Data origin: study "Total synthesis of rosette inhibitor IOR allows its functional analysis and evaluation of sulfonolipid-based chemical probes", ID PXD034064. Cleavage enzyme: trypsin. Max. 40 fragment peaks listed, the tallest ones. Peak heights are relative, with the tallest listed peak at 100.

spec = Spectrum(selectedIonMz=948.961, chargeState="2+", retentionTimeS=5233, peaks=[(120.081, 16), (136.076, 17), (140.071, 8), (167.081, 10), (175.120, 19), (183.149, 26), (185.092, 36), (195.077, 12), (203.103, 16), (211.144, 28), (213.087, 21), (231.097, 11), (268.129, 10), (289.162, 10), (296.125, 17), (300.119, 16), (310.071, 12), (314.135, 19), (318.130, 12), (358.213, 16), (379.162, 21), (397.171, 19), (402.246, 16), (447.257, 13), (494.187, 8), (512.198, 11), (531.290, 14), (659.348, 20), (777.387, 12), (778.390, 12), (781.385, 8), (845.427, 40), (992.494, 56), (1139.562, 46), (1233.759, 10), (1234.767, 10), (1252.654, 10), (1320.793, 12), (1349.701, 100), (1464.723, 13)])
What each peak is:
120.081 immonium F
175.120 y1
183.149 int PL-CO
203.103 a2
211.144 int PL
213.087 b2-H2O
231.097 b2
289.162 y2
300.119 int TTD-H2O
314.135 b3-H2O
318.130 int TTD
358.213 int PLF
402.246 y3
531.290 y4
659.348 y5
845.427 y6
992.494 y7
1139.562 y8
1252.654 y9
1349.701 y10
1464.723 y11
Call: ETTTDPLFFWQELNR
P(correct): 0.99
Modifications: none; Elemental formula: C87H125N21O27; Theoretical neutral mass: 1895.9054 Da; Bond coverage: 12 of 14; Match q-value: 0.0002; Organism: Salpingoeca rosetta; Observed mass: 1895.907 Da; Residues the ladder does not order: E1-T2